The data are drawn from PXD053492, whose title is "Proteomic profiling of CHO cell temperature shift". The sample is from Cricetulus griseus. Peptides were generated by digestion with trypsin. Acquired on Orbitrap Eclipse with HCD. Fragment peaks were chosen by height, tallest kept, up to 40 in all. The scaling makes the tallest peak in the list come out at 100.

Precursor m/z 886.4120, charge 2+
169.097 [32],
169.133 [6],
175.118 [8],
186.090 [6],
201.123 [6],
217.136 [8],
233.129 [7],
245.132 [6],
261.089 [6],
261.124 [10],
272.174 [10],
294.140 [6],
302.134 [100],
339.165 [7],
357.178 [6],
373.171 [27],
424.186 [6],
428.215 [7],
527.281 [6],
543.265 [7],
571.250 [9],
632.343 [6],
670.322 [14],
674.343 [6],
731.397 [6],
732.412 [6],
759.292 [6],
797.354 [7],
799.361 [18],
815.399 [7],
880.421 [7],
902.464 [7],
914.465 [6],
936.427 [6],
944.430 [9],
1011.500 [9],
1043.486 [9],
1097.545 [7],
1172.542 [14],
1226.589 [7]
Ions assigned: y_3 at 302.13, y_4 at 373.17, b_2 at 245.13, b_6 at 797.35, b_7 at 944.43, b_8 at 1043.49, b_9 at 1172.54, a_2 at 217.14, internal AP at 169.10, internal PY-CO at 233.13, internal ME at 261.09, internal PY at 261.12, internal EVQ-H2O at 339.17, internal EVQ at 357.18, internal PYY at 424.19, internal EVQA at 428.22, internal PYYFV at 670.32, internal PYYFVE at 799.36
Likeliest peptide: LMEPYYFVEVQAPAD
Confidence: confident, 99%
Elemental formula: C83H118N16O25S | Theoretical neutral mass: 1770.8175 Da | Intensity explained: 66% | Bonds covered: 7 of 14 | Protein match: 116 kDa U5 small nuclear ribonucleoprotein component (Eftud2, G3HLL4) | Protein positions: 827-841 | Neutral mass: 1770.809 Da | Termini: one end was not made by the enzyme